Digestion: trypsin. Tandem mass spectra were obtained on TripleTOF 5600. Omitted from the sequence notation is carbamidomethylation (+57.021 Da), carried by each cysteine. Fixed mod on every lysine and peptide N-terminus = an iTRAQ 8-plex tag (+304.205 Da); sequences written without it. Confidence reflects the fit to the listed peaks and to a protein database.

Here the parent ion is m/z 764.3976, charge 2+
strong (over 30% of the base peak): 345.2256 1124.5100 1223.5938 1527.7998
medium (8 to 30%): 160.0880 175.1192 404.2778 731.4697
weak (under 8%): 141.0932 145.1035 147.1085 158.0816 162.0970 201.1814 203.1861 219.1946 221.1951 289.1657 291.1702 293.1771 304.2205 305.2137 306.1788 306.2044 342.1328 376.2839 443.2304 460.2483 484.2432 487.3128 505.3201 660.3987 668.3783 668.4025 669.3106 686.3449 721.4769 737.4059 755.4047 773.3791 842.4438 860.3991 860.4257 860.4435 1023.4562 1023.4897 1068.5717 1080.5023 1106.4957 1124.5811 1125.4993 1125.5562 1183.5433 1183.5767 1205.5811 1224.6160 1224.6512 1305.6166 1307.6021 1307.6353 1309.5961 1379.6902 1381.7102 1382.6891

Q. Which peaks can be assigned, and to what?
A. 175.1192 is y1, 305.2137 is tag ion, 345.2256 is y3, 376.2839 is a1, 404.2778 is b1, 443.2304 is y4-NH3, 460.2483 is y4, 487.3128 is b2-H2O, 505.3201 is b2, 668.4025 is b3, 669.3106 is y6-NH3, 686.3449 is y6, 737.4059 is b4-H2O, 755.4047 is prec-H2O++, 773.3791 is y7, 842.4438 is b5, 860.3991 is y8, 1023.4897 is y9, 1068.5717 is b7, 1106.4957 is y10-H2O, 1124.5100 is y10, 1183.5767 is b8, 1527.7998 is prec

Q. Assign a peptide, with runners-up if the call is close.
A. VTYSSPEDGIR
Assignment confidence: confident

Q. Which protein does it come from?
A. Fibronectin (Fn1, P11276), residues 1754 to 1764 (not unique: other genes encoding it, 1).

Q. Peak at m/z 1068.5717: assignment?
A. The ion at m/z 1068.5717 is b7, corresponding to the first 7 residues (VTYSSPE), charge 1+.

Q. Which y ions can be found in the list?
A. y1, y3, y4, y6, y7, y8, y9 and y10.